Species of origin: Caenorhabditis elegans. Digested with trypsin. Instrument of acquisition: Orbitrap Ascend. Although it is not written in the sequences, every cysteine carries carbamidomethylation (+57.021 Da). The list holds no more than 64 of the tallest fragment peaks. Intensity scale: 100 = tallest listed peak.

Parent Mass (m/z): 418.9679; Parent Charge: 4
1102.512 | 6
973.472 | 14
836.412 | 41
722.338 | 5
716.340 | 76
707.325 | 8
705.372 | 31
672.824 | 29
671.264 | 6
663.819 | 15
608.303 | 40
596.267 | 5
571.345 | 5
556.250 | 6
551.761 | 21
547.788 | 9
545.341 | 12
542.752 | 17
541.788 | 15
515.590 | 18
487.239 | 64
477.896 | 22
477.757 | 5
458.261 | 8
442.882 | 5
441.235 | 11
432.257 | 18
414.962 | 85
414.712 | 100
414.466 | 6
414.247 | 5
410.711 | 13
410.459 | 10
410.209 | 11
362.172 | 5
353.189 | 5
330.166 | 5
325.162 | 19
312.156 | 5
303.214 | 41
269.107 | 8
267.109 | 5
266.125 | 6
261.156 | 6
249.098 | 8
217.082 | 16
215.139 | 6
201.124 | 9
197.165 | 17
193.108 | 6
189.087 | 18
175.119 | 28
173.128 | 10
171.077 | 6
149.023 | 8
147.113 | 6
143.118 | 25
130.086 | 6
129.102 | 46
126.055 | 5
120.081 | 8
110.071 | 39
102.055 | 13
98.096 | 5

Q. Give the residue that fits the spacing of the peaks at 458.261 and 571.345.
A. The gap amounts to 113.084; the matching residue is leucine or isoleucine (L/I) at residue mass 113.084.

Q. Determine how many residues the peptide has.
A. Peptide length = 13 residues.

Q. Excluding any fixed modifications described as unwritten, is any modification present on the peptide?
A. None to report.

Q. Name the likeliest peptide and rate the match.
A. KLSELEHMCLEKR (99%)

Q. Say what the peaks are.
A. 102.055 -> immonium E, 110.071 -> immonium H, 173.128 -> int(LS-CO), 175.119 -> y1, 189.087 -> int(SE-CO), 201.124 -> int(LS), 217.082 -> int(SE), 249.098 -> int(EH-H2O), 267.109 -> int(EH), 269.107 -> int(HM), 303.214 -> y2, 312.156 -> int(LSE-H2O), 325.162 -> y7^3, 330.166 -> int(LSE), 353.189 -> y5^2, 410.711 -> b7-NH3^2, 414.247 -> y3-H2O, 414.466 -> precursor-H2O^4, 414.712 -> precursor-NH3^4, 414.962 -> precursor-NH3^4 13C, 432.257 -> y3, 441.235 -> b4-NH3, 458.261 -> b4, 477.896 -> y11^3, 487.239 -> y7^2, 515.590 -> y12^3, 542.752 -> y8-H2O^2, 545.341 -> y4, 551.761 -> y8^2, 556.250 -> b9-NH3^2, 571.345 -> b5, 608.303 -> y9^2, 663.819 -> y10-H2O^2, 672.824 -> y10^2, 705.372 -> y5, 716.340 -> y11^2, 836.412 -> y6, 973.472 -> y7, 1102.512 -> y8

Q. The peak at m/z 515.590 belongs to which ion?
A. m/z 515.590: y12^3, the last 12 residues (LSELEHMCLEKR), charge 3+.

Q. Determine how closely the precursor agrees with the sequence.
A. Referenced to the computed m/z of 418.9682, the error is -0.7 ppm.